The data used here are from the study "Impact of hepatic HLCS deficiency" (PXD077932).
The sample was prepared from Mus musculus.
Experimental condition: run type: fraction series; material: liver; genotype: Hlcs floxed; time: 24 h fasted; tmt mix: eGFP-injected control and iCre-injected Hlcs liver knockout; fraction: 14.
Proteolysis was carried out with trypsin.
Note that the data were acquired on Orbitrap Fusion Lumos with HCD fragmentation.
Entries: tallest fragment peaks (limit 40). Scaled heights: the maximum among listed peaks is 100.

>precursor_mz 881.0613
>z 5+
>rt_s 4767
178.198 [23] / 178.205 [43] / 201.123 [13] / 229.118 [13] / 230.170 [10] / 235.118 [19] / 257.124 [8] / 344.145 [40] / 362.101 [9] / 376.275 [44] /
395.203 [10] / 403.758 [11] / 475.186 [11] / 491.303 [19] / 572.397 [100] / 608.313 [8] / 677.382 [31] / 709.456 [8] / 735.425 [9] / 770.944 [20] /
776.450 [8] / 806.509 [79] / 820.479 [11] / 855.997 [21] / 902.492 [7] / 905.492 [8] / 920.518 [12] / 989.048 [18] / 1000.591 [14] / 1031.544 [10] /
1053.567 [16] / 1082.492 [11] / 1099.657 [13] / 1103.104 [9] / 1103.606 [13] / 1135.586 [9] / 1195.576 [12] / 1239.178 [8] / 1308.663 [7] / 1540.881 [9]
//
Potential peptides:
#1 [TMT6plex]-DMLNVSGHLLSTAEVESALVEHEAVAEAAVVGHPHPVK[TMT6plex]: 0.90
Modifications: a TMT 6/10/11-plex tag on the N-terminus and a TMT 6/10/11-plex tag on K38
Chemical formula: C188[13C]8H316N50[15N]2O60S
Calculated monoisotopic mass: 4400.3204 Da
Mass error: -11.4 ppm
Share of listed intensity explained: 65%
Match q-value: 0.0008
Cleavage: one end was not made by the enzyme
Fragment assignments: [(376.28, "y1"), (572.40, "y3"), (709.46, "y4"), (806.51, "y5"), (403.76, "y5^2"), (1000.59, "y7"), (1099.66, "y8"), (735.43, "y12^2"), (1540.88, "y13"), (770.94, "y13^2"), (820.48, "y14^2"), (856.00, "y15^2"), (920.52, "y16^2"), (989.05, "y17^2"), (1053.57, "y18^2"), (1103.10, "y19^2"), (1031.54, "y28^3"), (201.12, "int(LS)"), (229.12, "int(EV)"), (235.12, "int(HP)"), (395.20, "int(SGHL)"), (230.17, "tag ion"), (1103.61, "y19^2 iso1")]